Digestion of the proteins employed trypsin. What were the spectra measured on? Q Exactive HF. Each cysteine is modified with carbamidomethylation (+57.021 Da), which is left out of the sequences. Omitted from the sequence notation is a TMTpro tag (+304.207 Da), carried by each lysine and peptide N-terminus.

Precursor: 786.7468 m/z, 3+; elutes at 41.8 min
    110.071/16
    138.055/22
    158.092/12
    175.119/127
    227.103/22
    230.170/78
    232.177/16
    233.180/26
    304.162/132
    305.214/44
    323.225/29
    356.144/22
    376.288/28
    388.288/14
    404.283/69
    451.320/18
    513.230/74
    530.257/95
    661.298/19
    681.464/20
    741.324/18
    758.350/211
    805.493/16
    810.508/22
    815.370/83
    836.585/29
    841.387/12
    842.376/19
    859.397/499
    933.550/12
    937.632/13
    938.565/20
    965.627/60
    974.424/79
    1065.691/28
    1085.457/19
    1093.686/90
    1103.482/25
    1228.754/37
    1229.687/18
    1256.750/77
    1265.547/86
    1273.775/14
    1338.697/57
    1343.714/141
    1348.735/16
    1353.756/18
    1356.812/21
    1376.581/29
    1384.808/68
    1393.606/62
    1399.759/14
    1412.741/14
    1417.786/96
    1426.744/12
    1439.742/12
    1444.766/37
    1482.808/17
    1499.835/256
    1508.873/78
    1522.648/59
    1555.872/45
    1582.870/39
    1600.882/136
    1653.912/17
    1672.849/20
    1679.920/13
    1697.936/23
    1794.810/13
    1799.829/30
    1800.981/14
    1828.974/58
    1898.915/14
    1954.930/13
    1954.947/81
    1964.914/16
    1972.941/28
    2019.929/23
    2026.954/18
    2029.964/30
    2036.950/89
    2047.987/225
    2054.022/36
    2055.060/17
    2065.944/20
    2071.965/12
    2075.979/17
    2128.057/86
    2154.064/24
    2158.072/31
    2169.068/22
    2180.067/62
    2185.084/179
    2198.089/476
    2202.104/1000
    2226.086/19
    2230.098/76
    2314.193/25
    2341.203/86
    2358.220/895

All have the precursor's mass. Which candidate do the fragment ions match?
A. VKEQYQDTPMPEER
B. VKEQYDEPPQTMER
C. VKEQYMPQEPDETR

Best fit: A
Compare the matched b and y ions: 22 for A, 12 for B and 10 for C.

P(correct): 99%
Peak identities:
precursor: 2358.220
y7: 859.397
b7: 1499.835
y6: 758.350
b8: 1600.882
y2: 304.162
y1: 175.119
y4: 530.257
b4: 1093.686
y10: 1265.547
y13: 1954.947
y8: 974.424
b5: 1256.750
y4-NH3: 513.230
b1: 404.283
b6: 1384.808
y11: 1393.606
b3: 965.627
y12: 1522.648
b10: 1828.974
whole tag: 305.214
b8-H2O: 1582.870
a5: 1228.754
y11-NH3: 1376.581
b2: 836.585
a1: 376.288
a4: 1065.691
b9: 1697.936
internal-PEE: 356.144
a6: 1356.812
y9-NH3: 1085.457
y5: 661.298
y7-NH3: 842.376
y6-NH3: 741.324
b12: 2055.060
b7-NH3: 1482.808
a10: 1800.981
a3: 937.632
b9-H2O: 1679.920
y7-H2O: 841.387
y1-NH3: 158.092